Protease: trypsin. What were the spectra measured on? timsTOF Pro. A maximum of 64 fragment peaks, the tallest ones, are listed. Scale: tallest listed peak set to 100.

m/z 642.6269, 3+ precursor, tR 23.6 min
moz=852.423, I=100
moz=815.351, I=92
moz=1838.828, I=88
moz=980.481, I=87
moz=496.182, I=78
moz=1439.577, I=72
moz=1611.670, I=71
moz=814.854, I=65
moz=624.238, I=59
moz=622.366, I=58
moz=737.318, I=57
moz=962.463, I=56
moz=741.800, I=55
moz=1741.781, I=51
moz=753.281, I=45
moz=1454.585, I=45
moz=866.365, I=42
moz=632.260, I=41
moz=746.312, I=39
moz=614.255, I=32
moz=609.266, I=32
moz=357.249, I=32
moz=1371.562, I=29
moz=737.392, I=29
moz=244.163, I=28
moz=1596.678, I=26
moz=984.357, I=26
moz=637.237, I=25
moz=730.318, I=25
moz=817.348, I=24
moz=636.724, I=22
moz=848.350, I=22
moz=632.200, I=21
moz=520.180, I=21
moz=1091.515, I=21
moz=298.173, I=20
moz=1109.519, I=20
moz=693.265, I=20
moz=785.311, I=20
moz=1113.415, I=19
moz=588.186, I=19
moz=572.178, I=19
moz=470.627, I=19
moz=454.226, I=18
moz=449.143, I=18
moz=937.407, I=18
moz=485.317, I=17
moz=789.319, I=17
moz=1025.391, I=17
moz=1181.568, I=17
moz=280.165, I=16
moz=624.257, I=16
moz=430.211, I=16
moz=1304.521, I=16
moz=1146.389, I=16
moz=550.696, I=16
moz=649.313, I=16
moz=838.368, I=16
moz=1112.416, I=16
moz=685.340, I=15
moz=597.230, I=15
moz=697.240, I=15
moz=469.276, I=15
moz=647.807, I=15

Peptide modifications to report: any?
Yes, it bears carbamidomethylation on C4.

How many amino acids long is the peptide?
A total of 17 residues.

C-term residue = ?
Lysine, symbol K.

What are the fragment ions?
244.163 -> y2 +PK; 357.249 -> y3 +L; 485.317 -> y4 +Q; 622.366 -> y5 +H; 737.392 -> y6 +D; 852.423 -> y7 +D; 980.481 -> y8 +Q; 1109.519 -> y9 +E; 647.807 -> y11++ +NA; 814.854 -> y14++ +C[Carbamidomethyl]SS; 1741.781 -> y15 +I; 1838.828 -> y16 +P; 298.173 -> b3 +SPI; 632.260 -> b6 +C[Carbamidomethyl]SS; 746.312 -> b7 +N; 817.348 -> b8 +A; 1304.521 -> b12; 785.311 -> b14++ +HQ; 962.463 -> y8-H2O; 1091.515 -> y9-H2O; 1611.670 -> y14-NH3; 280.165 -> b3-H2O; 614.255 -> b6-H2O; 449.143 -> internal C[Carbamidomethyl]SSN; 815.351 -> y14++ M+1

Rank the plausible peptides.
#1 SPIC[Carbamidomethyl]SSNAEQDDHQLPK [99%]

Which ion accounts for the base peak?
m/z 852.423 represents y7, namely the last 7 residues (DDHQLPK), charge 1+.

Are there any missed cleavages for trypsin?
No site was missed.

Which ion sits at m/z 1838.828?
m/z 1838.828 is identified as y16, representing the last 16 residues (PICSSNAEQDDHQLPK), charge 1+.